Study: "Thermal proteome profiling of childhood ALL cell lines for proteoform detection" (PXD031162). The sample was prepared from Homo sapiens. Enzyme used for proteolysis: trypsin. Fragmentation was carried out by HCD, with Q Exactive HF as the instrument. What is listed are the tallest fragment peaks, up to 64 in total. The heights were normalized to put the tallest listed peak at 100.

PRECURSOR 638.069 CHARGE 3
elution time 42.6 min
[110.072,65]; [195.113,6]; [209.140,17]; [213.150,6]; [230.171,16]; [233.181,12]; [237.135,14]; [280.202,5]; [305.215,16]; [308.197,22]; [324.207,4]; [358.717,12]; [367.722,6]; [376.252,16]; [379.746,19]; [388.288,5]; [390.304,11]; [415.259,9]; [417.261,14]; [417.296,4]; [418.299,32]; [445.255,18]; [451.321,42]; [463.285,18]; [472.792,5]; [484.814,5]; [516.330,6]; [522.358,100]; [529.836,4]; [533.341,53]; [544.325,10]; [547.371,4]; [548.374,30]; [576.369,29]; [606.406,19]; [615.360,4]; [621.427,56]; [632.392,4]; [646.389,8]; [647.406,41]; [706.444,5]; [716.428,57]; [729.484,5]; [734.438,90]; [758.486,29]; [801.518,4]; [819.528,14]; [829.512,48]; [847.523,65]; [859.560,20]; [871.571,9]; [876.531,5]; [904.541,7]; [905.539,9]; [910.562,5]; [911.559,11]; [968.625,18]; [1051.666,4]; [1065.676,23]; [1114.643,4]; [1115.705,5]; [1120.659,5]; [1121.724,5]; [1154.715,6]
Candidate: [+304.2071]-ASLASLPPLHVAK[+304.2071] - 0.99
Mods: a TMTpro tag on the N-terminus and a TMTpro tag on K13 | Monoisotopic mass: 1911.1803 Da | Backbone bonds with an ion: 12 of 12 | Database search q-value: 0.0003 | From protein: Dynactin subunit 1 (DCTN1, Q14203) | Taxon: Homo sapiens
Peak annotations:
451.321: y1+
522.358: y2+
621.427: y3+
758.486: y4+
379.746: y4++
871.571: y5+
968.625: y6+
484.814: y6++
1065.676: y7+
533.341: y7++
376.252: b1+
463.285: b2+
576.369: b3+
647.406: b4+
734.438: b5+
847.523: b6+
1154.715: b9+
646.389: b10++
716.428: b5-H2O+
829.512: b6-H2O+
548.374: a3+
706.444: a5+
819.528: a6+
632.392: precursor-NH3+++
195.113: internal PP
209.140: internal HV-CO
237.135: internal HV
308.197: internal LPP
445.255: internal PPLH
544.325: internal PPLHV
615.360: internal PPLHVA
110.072: immonium H
305.215: tag ion